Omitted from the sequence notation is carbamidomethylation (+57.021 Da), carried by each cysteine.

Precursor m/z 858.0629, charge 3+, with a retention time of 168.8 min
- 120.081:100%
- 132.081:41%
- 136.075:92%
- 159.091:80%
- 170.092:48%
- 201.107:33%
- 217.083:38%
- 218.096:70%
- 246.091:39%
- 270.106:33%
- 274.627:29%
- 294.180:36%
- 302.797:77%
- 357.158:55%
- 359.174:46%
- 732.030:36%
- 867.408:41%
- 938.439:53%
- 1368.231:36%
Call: NMLPMQPGDVYTTWADTEDLFK
Certainty: toss-up
Observed mass: 2571.167 Da
Peaks accounted for:
- 294.180: y2
- 867.408: y7
- 938.439: y8
- 246.091: b2
- 359.174: b3
- 218.096: a2
- 217.083: internal-DT
- 270.106: internal-PGD
- 357.158: internal-PMQ
- 120.081: F immonium
- 136.075: Y immonium
- 159.091: W immonium

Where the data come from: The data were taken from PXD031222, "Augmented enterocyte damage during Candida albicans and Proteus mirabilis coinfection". Organisms in this study: Candida albicans and Proteus mirabilis HI4320. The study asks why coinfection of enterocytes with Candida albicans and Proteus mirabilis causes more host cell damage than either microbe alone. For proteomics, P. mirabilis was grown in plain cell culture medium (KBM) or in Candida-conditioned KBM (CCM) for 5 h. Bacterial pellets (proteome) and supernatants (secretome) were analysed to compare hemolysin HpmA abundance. For digestion, trypsin was used. Instrument = Q Exactive HF.